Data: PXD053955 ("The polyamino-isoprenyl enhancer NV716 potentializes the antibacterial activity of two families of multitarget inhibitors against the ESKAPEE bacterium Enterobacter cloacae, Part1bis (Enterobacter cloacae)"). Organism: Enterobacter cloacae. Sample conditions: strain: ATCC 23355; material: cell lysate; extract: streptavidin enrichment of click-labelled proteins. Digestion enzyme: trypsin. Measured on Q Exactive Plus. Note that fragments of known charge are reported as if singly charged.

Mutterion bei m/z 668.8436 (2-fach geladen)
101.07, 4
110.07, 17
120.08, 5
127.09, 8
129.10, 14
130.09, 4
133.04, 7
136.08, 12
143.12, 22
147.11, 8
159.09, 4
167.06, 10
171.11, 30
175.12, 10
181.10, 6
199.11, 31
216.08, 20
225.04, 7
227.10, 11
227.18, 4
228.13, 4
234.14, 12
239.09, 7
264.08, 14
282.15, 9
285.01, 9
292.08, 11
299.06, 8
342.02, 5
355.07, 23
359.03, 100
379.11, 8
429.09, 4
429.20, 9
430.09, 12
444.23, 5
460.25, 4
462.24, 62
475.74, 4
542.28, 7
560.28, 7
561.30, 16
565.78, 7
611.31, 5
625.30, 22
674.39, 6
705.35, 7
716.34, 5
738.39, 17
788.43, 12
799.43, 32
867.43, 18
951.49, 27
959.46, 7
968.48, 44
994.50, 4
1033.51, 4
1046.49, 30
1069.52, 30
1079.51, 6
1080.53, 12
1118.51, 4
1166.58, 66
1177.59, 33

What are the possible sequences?
VAPTTELYPMSK 99%

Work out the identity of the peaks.
129.10 [y(1)-H2O], 130.09 [y(1)-NH3], 136.08 [immonium Y], 143.12 [a(2)], 147.11 [y(1)], 171.11 [b(2)], 234.14 [y(2)], 429.20 [internal PTTE], 444.23 [y(4)-H2O], 462.24 [y(4)], 475.74 [y(8)-H2O(2+)], 542.28 [internal PTTEL], 625.30 [y(5)], 705.35 [internal PTTELY], 738.39 [y(6)], 867.43 [y(7)], 968.48 [y(8)], 1069.52 [y(9)], 1166.58 [y(10)]

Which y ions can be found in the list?
y1, y2, y4, y5, y6, y7, y8, y9 and y10.

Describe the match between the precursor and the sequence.
The calculated m/z comes out at 668.8445, for an error of -1.3 ppm.